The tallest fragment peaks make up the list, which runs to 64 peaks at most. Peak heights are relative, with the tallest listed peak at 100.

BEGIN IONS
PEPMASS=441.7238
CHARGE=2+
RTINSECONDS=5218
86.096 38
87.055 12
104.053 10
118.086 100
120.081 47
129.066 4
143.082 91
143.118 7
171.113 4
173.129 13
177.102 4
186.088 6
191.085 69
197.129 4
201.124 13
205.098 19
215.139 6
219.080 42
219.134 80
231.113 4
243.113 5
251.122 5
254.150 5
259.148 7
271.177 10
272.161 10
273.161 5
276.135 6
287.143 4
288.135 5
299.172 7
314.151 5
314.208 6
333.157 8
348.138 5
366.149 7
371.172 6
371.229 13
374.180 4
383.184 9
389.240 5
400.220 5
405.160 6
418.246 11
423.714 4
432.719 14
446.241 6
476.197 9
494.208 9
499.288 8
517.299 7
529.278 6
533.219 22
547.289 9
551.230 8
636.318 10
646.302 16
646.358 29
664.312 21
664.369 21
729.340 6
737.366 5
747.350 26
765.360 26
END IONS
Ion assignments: 118.09 [y1+ +V] | 219.13 [y2+ +T] | 389.24 [y4+ +GL] | 517.30 [y6+ +GA] | 664.37 [y7+ +F] | 219.08 [b2+ +SM] | 366.15 [b3+ +F] | 494.21 [b5+ +GA] | 551.23 [b6+ +G] | 664.31 [b7+ +L] | 765.36 [b8+ +T] | 201.12 [y2-H2O+] | 314.21 [y3-H2O+] | 371.23 [y4-H2O+] | 499.29 [y6-H2O+] | 646.36 [y7-H2O+] | 348.14 [b3-H2O+] | 405.16 [b4-H2O+] | 476.20 [b5-H2O+] | 533.22 [b6-H2O+] | 646.30 [b7-H2O+] | 747.35 [b8-H2O+] | 191.09 [a2+] | 636.32 [a7+] | 737.37 [a8+] | 432.72 [precursor-H2O++] | 129.07 [internal GA] | 143.12 [internal GL-CO] | 171.11 [internal GL] | 177.10 [internal FG-CO] | 186.09 [internal GAG] | 197.13 [internal LT-H2O] | 205.10 [internal FG] | 215.14 [internal LT] | 254.15 [internal GLT-H2O] | 272.16 [internal GLT] | 276.14 [internal FGA] | 299.17 [internal GAGL] | 333.16 [internal FGAG] | 86.10 [immonium L/I] | 104.05 [immonium M] | 120.08 [immonium F]
Sequence: SMFGAGLTV
Confidence: very high, 99%
Modifications: none
Monoisotopic mass: 881.4317 Da
Mass error: +1.5 ppm
Share of listed intensity explained: 76%
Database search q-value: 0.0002
Protein match: V-type proton ATPase 21 kDa proteolipid subunit c'' (ATP6V0B, Q99437)
Residues: 136-144
Taxon: Homo sapiens
Observed mass: 881.433 Da
Residues whose order the peaks leave open: S1-M2, G4-A5

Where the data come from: The specimen is from Homo sapiens. Sample conditions: run type: fraction series; strain: SK-N-MC expressing HLA-A*02:01; material: cells; health: Ewing sarcoma; treatment: interferon gamma; dose: 100 IU/mL; time: 24 h; extract: HLA class I peptides (bb7.2 immunoprecipitation); fraction: 5. Digestion: none; peptides measured without protease treatment. Measured on Orbitrap Fusion (HCD).